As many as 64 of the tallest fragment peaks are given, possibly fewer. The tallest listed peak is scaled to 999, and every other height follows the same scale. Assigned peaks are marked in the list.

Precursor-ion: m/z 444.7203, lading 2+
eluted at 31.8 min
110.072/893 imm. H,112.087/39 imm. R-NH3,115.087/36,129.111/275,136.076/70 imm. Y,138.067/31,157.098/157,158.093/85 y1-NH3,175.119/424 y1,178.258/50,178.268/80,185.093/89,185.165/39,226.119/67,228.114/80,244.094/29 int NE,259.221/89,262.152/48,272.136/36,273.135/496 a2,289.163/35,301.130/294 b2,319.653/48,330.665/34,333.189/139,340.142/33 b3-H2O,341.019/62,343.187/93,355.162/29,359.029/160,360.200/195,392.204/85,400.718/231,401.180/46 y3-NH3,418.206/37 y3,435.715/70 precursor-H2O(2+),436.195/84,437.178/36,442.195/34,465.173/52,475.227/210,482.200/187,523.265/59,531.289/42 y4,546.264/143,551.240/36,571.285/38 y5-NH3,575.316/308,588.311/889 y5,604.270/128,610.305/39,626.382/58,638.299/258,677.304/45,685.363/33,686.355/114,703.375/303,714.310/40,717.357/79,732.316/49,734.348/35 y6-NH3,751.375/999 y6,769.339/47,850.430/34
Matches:
- HYGLNER [0.98]
Modified residues: none
Calculated monoisotopic mass: 887.4250 Da
Precursor error: +1.2 ppm
Share of listed intensity explained: 50%
Backbone bonds with an ion: 5 of 6
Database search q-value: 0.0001
Source protein: Hypothetical conserved protein (RHE_CH01012, Q2KBG3)
Observed mass: 887.426 Da
Order not shown by the fragments: N5-E6
Looks chimeric with: SPQEIASR/2 at m/z 444.23, with b2 (185.093), y2 (262.152), y3 (333.189), b4 (442.195), y5 (575.316), y6 (703.375)

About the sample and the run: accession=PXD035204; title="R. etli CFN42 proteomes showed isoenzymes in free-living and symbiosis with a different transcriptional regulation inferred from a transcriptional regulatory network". Taxon: Rhizobium etli CFN 42. Sample conditions: strain: CFN42; material: free-living cells; setting: free-living culture; time: 6 h growth; medium: minimal medium with ammonium chloride and succinate. The protein sample was treated with trypsin for digestion. Instrument used: LTQ. Fragmentation used: HCD.